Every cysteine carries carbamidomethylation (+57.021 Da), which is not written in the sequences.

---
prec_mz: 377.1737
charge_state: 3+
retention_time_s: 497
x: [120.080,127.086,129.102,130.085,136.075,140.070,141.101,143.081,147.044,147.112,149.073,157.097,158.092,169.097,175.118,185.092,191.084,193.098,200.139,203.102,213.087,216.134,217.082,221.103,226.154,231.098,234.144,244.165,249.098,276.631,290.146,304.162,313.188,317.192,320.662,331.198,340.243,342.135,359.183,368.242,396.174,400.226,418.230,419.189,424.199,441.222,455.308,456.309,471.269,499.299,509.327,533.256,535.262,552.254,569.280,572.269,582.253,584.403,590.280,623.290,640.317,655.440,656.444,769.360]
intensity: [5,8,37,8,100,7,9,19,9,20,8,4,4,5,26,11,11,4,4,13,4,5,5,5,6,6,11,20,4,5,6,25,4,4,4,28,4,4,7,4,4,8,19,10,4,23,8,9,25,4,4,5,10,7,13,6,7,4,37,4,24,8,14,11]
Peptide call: MQTEAQHER
Probability correct: 99%
Runners-up: nothing close
PTMs: none
Calculated monoisotopic mass: 1128.4982 Da
Precursor error: +0.9 ppm
Matched intensity: 20%
Bonds covered: 6 of 8
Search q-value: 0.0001
Protein's organism: Mus musculus
Observed mass: 1128.499 Da
Fragment annotation:
175.118  y1
304.162  y2
640.317  y5
441.222  y3
569.280  y4
769.360  y6
552.254  y4-17
276.631  y4-17^2+
320.662  y5^2+
623.290  y5-17
424.199  y3-17
158.092  y1-17

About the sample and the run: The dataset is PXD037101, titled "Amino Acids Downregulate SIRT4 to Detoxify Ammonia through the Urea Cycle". Species sampled: Mus musculus. Recorded for this sample: material: liver; extract: carbamyl-lysine peptide immunoenrichment. Enzyme used for proteolysis: trypsin. MS2 spectra: HCD, acquired on Orbitrap Fusion Lumos.